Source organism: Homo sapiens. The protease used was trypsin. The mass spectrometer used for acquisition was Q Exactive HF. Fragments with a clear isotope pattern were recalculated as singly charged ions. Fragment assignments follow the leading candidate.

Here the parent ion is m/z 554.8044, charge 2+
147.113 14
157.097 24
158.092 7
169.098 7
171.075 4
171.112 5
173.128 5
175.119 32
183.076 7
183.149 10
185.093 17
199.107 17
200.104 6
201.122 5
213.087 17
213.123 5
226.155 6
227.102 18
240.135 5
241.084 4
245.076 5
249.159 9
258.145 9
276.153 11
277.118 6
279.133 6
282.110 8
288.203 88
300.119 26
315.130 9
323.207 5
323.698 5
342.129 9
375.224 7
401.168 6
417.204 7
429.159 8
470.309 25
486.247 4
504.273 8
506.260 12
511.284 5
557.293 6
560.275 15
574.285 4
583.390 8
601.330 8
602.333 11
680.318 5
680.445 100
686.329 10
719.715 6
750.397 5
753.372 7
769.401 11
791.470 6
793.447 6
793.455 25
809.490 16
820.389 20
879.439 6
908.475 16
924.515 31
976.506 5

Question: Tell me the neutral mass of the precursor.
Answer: The value is 1107.594 Da, the product of (m/z − 1.00728) and 2.

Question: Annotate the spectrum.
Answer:
| m/z | ion |
|---|---|
| 157.10 | a2 |
| 158.09 | y1-NH3 |
| 175.12 | y1 |
| 185.09 | b2 |
| 282.11 | b3-H2O |
| 300.12 | b3 |
| 342.13 | internal PDE |
| 401.17 | a4 |
| 429.16 | b4 |
| 470.31 | y4 |
| 511.28 | y9 2+ |
| 583.39 | y5 |
| 680.45 | y6 |
| 791.47 | y7-H2O |
| 809.49 | y7 |
| 924.52 | y8 |

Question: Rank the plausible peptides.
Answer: SPDEPLPVVR 99%

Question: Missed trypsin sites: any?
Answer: There are none.